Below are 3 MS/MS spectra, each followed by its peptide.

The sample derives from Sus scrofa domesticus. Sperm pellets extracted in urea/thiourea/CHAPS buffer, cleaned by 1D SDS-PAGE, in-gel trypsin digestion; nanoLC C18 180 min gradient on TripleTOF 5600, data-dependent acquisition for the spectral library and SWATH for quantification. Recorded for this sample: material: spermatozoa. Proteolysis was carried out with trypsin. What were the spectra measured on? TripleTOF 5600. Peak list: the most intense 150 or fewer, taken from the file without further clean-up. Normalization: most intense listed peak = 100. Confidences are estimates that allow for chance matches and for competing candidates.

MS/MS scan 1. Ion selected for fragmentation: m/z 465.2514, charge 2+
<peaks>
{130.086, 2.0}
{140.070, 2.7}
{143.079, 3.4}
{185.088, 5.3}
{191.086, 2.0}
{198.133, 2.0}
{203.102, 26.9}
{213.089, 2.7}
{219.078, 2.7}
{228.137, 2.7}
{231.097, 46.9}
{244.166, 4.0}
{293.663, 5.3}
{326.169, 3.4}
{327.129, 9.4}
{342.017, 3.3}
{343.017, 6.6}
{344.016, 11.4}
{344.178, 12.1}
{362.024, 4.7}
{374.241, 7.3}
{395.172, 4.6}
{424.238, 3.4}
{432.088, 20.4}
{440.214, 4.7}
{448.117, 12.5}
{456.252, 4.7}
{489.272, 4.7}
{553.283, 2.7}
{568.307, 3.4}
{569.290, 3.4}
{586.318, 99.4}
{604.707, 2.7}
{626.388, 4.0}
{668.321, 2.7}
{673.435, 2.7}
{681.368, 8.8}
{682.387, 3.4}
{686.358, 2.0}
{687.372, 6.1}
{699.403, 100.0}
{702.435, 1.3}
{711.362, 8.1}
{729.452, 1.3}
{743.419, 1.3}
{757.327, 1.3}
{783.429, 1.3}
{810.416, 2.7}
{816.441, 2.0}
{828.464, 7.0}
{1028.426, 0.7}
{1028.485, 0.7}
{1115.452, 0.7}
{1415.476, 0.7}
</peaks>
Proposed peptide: TELPDNLK
Conf.: 0.98
Error: +1.8 ppm | Bonds covered: 4 of 7 | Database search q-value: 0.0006 | Precursor neutral mass: 928.488 Da | Residues the ladder does not order: T1-E2, N6-K8
Marked peaks: y3 at 374.241, y4 at 489.272, y5 at 586.318, y5(2+) at 293.663, y6 at 699.403, b2 at 231.097, b3 at 344.178, y1-NH3 at 130.086, y5-H2O at 568.307, y5-NH3 at 569.290, y6-NH3 at 682.387, b2-H2O at 213.089, b3-H2O at 326.169, a2 at 203.102, prec-H2O(2+) at 456.252, int PDN at 327.129, int LPDN at 440.214

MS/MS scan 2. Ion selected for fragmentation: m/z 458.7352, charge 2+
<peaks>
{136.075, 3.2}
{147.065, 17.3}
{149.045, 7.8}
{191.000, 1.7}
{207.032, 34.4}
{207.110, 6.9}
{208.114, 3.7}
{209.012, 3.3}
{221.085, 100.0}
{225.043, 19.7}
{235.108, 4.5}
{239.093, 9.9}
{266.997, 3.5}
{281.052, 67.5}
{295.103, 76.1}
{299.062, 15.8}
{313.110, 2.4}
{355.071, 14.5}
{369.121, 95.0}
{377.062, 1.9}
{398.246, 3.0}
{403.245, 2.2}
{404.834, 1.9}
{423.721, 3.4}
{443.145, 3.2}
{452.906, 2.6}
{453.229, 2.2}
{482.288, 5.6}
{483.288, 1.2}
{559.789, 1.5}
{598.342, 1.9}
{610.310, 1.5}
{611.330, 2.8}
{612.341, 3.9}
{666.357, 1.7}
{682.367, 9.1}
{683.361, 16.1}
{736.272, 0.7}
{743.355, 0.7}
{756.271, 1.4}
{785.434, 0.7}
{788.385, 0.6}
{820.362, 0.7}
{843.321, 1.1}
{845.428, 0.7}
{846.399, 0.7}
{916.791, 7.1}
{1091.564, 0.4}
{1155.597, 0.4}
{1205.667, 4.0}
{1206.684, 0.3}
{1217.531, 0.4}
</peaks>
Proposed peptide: AYAEGIHR
Conf.: 0.90
Error: -0.5 ppm | Bonds covered: 4 of 7 | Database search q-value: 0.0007 | Precursor neutral mass: 915.456 Da | Residues the ladder does not order: G5-R8
Marked peaks: y4 at 482.288, y5 at 611.330, y6 at 682.367, y7 at 845.428, b2 at 235.108, a2 at 207.110, imm. Y at 136.075, y4+i at 483.288

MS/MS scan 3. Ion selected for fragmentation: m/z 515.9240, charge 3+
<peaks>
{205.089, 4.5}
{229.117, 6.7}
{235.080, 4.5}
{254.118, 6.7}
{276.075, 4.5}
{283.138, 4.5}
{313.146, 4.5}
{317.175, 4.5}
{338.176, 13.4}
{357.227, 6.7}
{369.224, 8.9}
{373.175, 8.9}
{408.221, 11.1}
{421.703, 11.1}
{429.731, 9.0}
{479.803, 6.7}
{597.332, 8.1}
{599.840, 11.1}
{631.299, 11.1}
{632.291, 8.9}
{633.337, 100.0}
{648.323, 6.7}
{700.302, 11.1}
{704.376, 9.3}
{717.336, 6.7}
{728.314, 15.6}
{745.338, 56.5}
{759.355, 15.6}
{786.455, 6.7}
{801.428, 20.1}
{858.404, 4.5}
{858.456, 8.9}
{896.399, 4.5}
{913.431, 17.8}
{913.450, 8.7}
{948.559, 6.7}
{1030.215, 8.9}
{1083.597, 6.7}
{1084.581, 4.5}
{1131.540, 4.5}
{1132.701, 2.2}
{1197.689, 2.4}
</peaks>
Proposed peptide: SRLC[Carbamidomethyl]NNPAPQFGGK
Conf.: 0.90
Error: -1.0 ppm | Bonds covered: 6 of 13 | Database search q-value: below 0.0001 | Precursor neutral mass: 1544.750 Da | Residues the ladder does not order: S1-L3, C4-N5, P9-Q10, F11-K14
Marked peaks: y4 at 408.221, y6 at 633.337, y6(2+) at 317.175, y7 at 704.376, y8 at 801.428, b3 at 357.227, b5 at 631.299, b6 at 745.338, b6(2+) at 373.175, b7(2+) at 421.703, b8 at 913.431, b6-NH3 at 728.314, b8-NH3 at 896.399